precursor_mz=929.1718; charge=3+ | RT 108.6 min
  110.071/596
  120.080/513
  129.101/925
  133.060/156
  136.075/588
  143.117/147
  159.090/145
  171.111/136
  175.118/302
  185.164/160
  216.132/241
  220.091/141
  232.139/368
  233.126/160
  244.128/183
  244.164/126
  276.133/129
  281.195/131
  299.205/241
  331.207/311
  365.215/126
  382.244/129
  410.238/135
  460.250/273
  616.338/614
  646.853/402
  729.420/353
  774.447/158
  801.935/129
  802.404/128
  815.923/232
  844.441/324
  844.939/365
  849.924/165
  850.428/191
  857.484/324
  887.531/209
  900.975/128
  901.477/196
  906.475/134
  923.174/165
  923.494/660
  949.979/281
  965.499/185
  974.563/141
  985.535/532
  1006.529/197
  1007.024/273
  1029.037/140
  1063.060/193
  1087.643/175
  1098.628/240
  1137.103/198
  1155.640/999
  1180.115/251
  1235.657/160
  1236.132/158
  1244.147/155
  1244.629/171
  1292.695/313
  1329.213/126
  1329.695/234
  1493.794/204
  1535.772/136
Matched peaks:
mz,ion
175.118,y1 +R
232.139,y2 +G
331.207,y3 +V
460.250,y4 +E
616.338,y6 +GV
729.420,y7 +I
365.215,y7++
857.484,y8 +Q
985.535,y9 +Q
1098.628,y10 +I
1155.640,y11 +G
1292.695,y12 +H
646.853,y12++
1535.772,y14 +NE
849.924,y15++ +Y
906.475,y16++ +I
949.979,y17++ +S
1006.529,y18++ +L
1063.060,y19++ +L
1180.115,y21++ +SF
1244.147,y22++ +Q
1329.213,y24++ +GI
299.205,b3 +KGI
774.447,b7
887.531,b8 +L
974.563,b9 +S
1087.643,b10 +I
1493.794,b13 +YNE
815.923,b14++ +H
844.441,b15++ +G
900.975,b16++ +I
1029.037,b18++ +QQ
281.195,b3-H2O
410.238,b4-NH3
923.174,parent-H2O+++
923.494,parent-NH3+++
143.117,internal GI-CO
171.111,internal GI
110.071,immonium H
120.080,immonium F
136.075,immonium Y
844.939,b15++ M+1
850.428,y15++ M+1
901.477,b16++ M+1
1007.024,y18++ M+1
Best match: KGIQSFLLSIYNEHGIQQIGVEVGR [99%]
Elemental formula: C125H201N35O37
Precursor error: +0.5 ppm
Matched intensity: 77%
Cleavages seen: 20 of 24
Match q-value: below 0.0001
From protein: Collagen alpha-1(XI) chain (COL11A1, P12107)
Position in protein: 109-133
Taxon: Homo sapiens
Measured neutral mass: 2784.494 Da

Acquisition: Organism(s): Homo sapiens. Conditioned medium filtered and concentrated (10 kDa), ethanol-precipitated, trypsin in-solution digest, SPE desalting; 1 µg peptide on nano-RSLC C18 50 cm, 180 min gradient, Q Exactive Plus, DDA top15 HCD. Experimental condition: strain: LN308 glioblastoma cell line; material: conditioned medium (secretome); medium: serum-free DMEM; extract: ethanol-precipitated proteins, tryptic digest. Digestion: trypsin. The method of fragmentation was HCD.